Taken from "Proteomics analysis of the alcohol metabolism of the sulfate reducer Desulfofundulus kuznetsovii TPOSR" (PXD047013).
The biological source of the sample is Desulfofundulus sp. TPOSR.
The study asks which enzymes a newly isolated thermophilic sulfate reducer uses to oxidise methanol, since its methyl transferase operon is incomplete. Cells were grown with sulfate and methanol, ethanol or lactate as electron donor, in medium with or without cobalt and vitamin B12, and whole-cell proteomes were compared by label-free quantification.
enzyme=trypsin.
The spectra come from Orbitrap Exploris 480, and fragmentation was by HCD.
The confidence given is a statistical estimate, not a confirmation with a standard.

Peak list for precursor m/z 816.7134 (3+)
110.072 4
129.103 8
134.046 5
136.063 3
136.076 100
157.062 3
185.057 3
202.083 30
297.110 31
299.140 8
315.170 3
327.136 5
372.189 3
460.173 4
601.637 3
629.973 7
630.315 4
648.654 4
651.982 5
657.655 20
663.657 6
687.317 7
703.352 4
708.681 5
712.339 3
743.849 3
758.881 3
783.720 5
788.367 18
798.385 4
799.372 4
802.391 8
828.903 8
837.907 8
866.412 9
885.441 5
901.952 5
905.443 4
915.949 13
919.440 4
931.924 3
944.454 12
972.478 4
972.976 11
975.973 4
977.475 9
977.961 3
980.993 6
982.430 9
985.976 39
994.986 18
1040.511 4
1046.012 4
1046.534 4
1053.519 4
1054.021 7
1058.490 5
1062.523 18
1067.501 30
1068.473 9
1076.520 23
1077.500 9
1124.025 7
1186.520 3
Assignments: 136.076 [immonium Y], 985.976 [b19-H2O^2+], 297.110 [y2], 1067.501 [y19^2+], 202.083 [b2], 1076.520 [b20^2+], 994.986 [b19^2+], 915.949 [b17^2+], 944.454 [b18^2+], 866.412 [b16^2+], 982.430 [y9], 828.903 [b15-H2O^2+], 802.391 [b14^2+], 299.140 [YY-CO internal], 837.907 [b15^2+], 1124.025 [y20^2+], 327.136 [YY internal], 134.046 [y1], 1058.490 [y19-H2O^2+], 460.173 [y3], 110.072 [immonium H], 315.170 [b3], 185.057 [b2-NH3], 372.189 [b4], 931.924 [y16^2+]
Ranked matches:
#1 SNLGLTHHMFGRDHAGVGTYYD - secure
Modifications: none
Intensity explained: 62%
From protein: sulfate adenylyltransferase (SAMN02745219_03055, A0A1M6L4S9)
Observed mass: 2447.118 Da
Stretches of unproven order: S1-N2, L5-T6, H7-D13